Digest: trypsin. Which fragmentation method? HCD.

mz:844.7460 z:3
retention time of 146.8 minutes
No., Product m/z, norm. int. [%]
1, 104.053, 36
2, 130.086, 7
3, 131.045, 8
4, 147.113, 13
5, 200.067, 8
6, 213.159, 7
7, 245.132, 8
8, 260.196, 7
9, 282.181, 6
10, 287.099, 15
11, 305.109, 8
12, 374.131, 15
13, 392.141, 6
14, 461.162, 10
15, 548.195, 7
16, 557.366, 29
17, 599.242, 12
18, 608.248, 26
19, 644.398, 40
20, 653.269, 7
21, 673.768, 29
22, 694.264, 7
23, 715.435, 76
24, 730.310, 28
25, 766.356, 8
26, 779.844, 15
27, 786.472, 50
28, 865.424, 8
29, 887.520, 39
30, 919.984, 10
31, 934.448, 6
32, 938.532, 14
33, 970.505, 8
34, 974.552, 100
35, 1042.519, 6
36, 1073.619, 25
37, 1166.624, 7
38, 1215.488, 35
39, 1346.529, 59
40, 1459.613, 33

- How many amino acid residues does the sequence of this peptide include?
  The peptide is 25 residues long.

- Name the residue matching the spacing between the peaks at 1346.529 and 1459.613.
  They sit 113.084 apart, and that matches leucine or isoleucine (L/I) (residue mass 113.084).

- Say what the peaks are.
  [(147.113, "y1 +K"), (260.196, "y2 +I"), (557.366, "y5 +PSL"), (644.398, "y6 +S"), (715.435, "y7 +A"), (786.472, "y8 +A"), (887.520, "y9 +T"), (974.552, "y10 +S"), (1073.619, "y11 +V"), (919.984, "y18^2"), (131.045, "b1 +[Carbamyl]-S"), (305.109, "b3 +SS"), (392.141, "b4 +S"), (694.264, "b7 +SSQ"), (1215.488, "b12"), (608.248, "b12^2"), (1346.529, "b13 +M"), (673.768, "b13^2"), (1459.613, "b14 +L"), (730.310, "b14^2"), (779.844, "b15^2 +V"), (130.086, "y1-NH3"), (200.067, "b2-H2O"), (287.099, "b3-H2O"), (374.131, "b4-H2O"), (461.162, "b5-H2O"), (548.195, "b6-H2O"), (599.242, "b12-H2O^2"), (213.159, "LV internal"), (245.132, "ML internal"), (653.269, "PEHSAM internal"), (104.053, "immonium M")]

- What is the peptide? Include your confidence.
  [Carbamyl]-SSSSSSQPEHSAMLVSTAASPSLIK
Match probability: 99%

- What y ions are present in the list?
  y1, y2, y5, y6, y7, y8, y9, y10, y11 and y18.

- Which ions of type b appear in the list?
  b1, b3, b4, b7, b12, b13, b14 and b15.

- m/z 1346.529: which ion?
  m/z: 1346.529 | Ion: b13 | Description: the first 13 residues (SSSSSSQPEHSAM), charge 1+

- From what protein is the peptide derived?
  Lamina-associated polypeptide 2, isoform alpha (TMPO, P42166), residues 291 to 315.